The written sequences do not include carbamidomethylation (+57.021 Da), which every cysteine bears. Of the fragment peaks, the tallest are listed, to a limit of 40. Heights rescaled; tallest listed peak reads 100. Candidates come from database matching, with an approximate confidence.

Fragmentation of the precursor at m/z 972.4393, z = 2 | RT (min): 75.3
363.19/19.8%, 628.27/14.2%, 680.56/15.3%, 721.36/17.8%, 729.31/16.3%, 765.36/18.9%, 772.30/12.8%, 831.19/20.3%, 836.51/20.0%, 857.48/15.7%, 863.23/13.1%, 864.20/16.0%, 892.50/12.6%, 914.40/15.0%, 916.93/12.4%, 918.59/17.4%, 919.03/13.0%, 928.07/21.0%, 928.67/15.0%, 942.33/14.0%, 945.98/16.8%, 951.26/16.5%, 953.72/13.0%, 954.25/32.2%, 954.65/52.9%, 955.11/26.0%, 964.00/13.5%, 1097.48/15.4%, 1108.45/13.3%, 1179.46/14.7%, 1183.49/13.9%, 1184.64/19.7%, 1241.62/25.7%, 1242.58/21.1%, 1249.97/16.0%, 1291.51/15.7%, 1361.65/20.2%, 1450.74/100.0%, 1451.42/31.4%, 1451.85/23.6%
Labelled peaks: 1108.45 [y10]; 1179.46 [y11 +A]; 1450.74 [y14 +PSS]; 363.19 [b3 +YQA]; 765.36 [b7]; 836.51 [b8 +A]; 1183.49 [b11 +HPI]; 892.50 [b16^2+]; 928.07 [b17^2+ +A]; 628.27 [y6-H2O]; 857.48 [y8-NH3]
Putative peptide: YQAMPSSAHPIDLNEEAA
Probability correct: 90%
Chemical formula: C83H126N22O30S; Theoretical neutral mass: 1942.8731 Da; Error: -4.7 ppm; Intensity explained: 32%; Cleavages seen: 7 of 17; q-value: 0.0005; Species: Prymnesium parvum; Precursor neutral mass: 1942.864 Da; Order not fixed by the main ion series: Y1-A3, P5-S7, H9-I11, D12-E16

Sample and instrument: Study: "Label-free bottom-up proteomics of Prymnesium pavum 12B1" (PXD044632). Taxon: Prymnesium parvum. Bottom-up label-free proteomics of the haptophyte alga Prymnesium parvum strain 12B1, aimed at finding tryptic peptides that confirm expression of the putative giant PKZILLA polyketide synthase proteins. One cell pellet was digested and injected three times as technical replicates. Conditions of this sample: strain: 12B1; material: lyophilized cell pellet; extract: tryptic peptides (urea/SDS lysate). Enzymatic digestion was performed using trypsin. Tandem mass spectra were obtained on Orbitrap Fusion by means of CID fragmentation. Fragment masses are of low resolution, good to about 0.5 m/z.